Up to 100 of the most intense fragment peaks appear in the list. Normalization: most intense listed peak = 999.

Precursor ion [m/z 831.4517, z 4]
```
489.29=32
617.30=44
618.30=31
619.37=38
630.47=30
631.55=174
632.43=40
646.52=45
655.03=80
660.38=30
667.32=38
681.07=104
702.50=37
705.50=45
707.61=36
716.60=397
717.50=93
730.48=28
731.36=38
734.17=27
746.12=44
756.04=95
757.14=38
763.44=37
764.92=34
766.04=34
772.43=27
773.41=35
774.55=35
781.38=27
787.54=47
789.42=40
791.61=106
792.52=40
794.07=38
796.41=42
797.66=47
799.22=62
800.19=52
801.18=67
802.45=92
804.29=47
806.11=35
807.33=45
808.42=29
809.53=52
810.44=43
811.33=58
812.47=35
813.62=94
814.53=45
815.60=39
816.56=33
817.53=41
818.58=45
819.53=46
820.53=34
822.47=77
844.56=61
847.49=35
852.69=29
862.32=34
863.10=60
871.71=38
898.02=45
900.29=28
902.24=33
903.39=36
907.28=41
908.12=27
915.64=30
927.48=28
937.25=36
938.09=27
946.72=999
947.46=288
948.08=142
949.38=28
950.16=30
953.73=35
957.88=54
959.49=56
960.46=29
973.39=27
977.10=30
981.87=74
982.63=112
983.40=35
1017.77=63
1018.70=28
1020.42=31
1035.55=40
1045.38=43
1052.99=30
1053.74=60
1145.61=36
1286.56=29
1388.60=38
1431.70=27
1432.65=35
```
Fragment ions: y6+ 617.30 | y10+ 927.48 | y18++ 791.61 | y22++ 946.72 | y22+++ 631.55 | b6+ 630.47 | b14++ 681.07 | b15+ 1431.70 | b15++ 716.60 | y15++ or y23+++ 655.03 | y17++ or b16-H2O++ 756.04
Sequences that fit: {"VKAFLADPSAFAAAAPAAAATTAAPAAAAAPAKAEAK": "probable"}
PTMs: none; Molecular formula: C150H240N40O45; Error: +1.7 ppm; Share of listed intensity explained: 34%; Backbone bonds with an ion: 6 of 36; Protein's organism: Mus musculus; Measured neutral mass: 3321.778 Da; Order not shown by the fragments: V1-A6, D7-A14, P16-A19, A20-A27, A28-P31, A32-K37

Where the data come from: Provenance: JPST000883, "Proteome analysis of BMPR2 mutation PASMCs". The sample was obtained from Mus musculus. Sample conditions: material: pulmonary artery smooth muscle cells; genotype: BMPR2 mutant, PERK conditional knockout; treatment: hypoxia. For digestion, trypsin was used. Tandem mass spectra were obtained on Orbitrap Fusion ETD. Fragment tolerance: 0.5 m/z.